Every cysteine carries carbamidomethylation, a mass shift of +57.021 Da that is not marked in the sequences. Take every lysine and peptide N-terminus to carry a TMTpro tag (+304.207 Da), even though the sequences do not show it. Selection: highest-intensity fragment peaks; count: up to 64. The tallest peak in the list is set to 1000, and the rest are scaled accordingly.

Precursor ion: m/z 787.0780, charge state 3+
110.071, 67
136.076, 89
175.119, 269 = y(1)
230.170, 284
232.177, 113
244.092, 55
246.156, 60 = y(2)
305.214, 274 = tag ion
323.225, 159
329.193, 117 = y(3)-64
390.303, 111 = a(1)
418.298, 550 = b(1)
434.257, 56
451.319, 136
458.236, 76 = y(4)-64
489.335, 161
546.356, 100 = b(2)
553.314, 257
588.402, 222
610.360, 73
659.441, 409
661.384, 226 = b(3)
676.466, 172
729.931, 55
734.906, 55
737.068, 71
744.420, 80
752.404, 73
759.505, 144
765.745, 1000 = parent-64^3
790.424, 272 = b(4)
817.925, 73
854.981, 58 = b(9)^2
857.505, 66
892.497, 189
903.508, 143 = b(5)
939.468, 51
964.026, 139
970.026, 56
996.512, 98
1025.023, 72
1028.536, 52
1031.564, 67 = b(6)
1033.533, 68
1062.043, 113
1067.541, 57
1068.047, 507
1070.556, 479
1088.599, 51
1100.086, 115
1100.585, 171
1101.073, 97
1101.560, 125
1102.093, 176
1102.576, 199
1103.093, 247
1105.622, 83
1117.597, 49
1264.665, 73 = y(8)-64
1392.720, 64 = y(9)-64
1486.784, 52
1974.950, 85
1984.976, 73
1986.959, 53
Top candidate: LQDEIQNMKEEM(+15.99)AR [0.80]; alternatively LQDEIQNM(+15.99)KEEMAR [0.15]
The site of the modification is ambiguous.
Protein match: Vimentin (VIM, P08670) | Protein's organism: Homo sapiens

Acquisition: Material from Homo sapiens was analysed. Proteolysis was carried out with trypsin. Spectra were recorded on Orbitrap Exploris 480 using HCD fragmentation.